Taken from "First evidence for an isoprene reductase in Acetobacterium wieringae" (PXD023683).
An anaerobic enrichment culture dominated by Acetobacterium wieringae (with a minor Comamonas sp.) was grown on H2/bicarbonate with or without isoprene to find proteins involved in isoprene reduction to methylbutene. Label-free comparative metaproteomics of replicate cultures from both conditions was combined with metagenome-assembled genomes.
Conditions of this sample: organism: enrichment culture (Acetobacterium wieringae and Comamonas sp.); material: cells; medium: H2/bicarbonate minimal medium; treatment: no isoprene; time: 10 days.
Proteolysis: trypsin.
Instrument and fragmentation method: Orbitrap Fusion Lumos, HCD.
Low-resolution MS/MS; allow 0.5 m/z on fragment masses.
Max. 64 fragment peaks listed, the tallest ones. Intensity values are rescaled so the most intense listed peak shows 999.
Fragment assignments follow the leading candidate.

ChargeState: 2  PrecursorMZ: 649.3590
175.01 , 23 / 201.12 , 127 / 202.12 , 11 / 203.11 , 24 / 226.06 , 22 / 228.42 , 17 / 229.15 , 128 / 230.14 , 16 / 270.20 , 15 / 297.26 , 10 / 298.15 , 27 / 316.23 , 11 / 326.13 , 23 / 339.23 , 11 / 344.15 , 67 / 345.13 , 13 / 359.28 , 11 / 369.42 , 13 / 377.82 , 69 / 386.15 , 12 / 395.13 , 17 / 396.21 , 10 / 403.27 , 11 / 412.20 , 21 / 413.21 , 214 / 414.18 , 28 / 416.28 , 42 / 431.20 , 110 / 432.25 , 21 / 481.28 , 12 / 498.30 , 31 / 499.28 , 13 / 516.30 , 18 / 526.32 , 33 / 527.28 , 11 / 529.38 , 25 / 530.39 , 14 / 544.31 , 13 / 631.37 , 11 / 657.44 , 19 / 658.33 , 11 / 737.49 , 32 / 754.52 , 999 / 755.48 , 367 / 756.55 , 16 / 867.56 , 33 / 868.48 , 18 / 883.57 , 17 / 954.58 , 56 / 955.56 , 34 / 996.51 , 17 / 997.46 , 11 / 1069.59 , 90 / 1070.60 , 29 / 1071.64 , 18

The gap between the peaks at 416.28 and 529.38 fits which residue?
A residue mass of 113.08, that of leucine or isoleucine (L/I), matches the observed gap of 113.10.

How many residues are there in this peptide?
It has 12 residues.

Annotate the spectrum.
  175.01 y1 +R
  359.28 y3 +AL
  416.28 y4 +G
  529.38 y5 +I
  754.52 y7 +PQ
  377.82 y7(2+)
  867.56 y8 +I
  954.58 y9 +S
  1069.59 y10 +D
  229.15 b2 +DL
  344.15 b3 +D
  431.20 b4 +S
  737.49 y7-NH3
  326.13 b3-H2O
  413.21 b4-H2O
  201.12 a2
  432.25 b4 iso1
  755.48 y7 iso1
  868.48 y8 iso1
  955.56 y9 iso1
  1070.60 y10 iso1

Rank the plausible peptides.
DLDSIPQIGALR
Conf.: confident, 99%

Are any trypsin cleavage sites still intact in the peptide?
Zero missed sites.

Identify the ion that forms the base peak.
m/z 754.52 = y7; the last 7 residues (PQIGALR), charge 1+.